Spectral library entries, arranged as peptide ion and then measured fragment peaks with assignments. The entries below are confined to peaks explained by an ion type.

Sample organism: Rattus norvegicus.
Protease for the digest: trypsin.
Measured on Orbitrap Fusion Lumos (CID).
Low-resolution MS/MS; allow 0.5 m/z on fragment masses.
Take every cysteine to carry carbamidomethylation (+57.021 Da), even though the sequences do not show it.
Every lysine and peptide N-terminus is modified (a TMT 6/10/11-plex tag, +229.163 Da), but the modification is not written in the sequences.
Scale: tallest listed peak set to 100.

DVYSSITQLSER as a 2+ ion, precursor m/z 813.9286
345.2	49	b1+
416.3	14	a2+
444.3	31	b2+
504.2	9	y4+
579.4	9	a3+
607.3	37	b3+
632.3	10	y5+
676.3	12	b4-H2O+
694.4	21	b4+
733.3	26	y6+
734.4	11	y6+ isotope
753.4	10	a5+
763.3	12	b5-H2O+
781.6	73	b5+
804.9	100	prec-H2O++
876.5	34	b6-H2O+
894.5	48	b6+
933.5	28	y8+
977.5	11	b7-H2O+
995.6	32	b7+
1002.6	9	y9-H2O+
1020.5	86	y9+
1095.6	7	a8+
1105.7	14	b8-H2O+
1123.6	28	b8+
1183.7	99	y10+
1184.5	11	y10+ isotope
1236.7	29	b9+
1282.7	66	y11+
1283.6	9	y11+ isotope
1323.8	11	b10+
1452.8	28	b11+
Probability correct: 0.99

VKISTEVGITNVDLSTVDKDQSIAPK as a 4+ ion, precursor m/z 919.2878
376.3	15	y1+
473.4	57	y2+
474.2	13	y2+ isotope
544.5	30	y3+
558.8	43	b6++
637.2	52	b8++
673.1	42	y8++
693.6	46	b9++
744.6	43	y5+
745.5	14	y5+ isotope
801.2	52	b11++
830.6	13	y11++
850.8	50	b12++
872.4	10	y6+
964.9	14	b14++
977.9	38	b21+++
988.3	100	y14++
1037.9	32	y15++
1108.6	7	b17++
1116.7	8	b6+
1145.5	33	y17++
1165.9	17	b18++
Probability correct: 0.99

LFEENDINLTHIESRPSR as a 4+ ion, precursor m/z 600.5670
301.8	13	y5++
343.2	3	b1+
359.2	3	y3+
475.0	14	y12+++
489.3	9	b6++
491.4	12	y8++
541.9	31	y9++
619.4	13	b3+
620.4	2	b3+ isotope
655.5	100	y11++
659.3	3	b9++
712.0	18	y12++
748.4	10	b4+
749.4	2	b4+ isotope
769.6	11	y13++ or b11-H2O++
862.4	3	b5+
863.4	1	b5+ isotope
899.4	9	b13++
959.5	2	b6-H2O+
960.4	2	b6-H2O+ isotope
977.5	24	b6+
978.5	7	b6+ isotope
1090.6	2	b7+
Probability correct: 0.99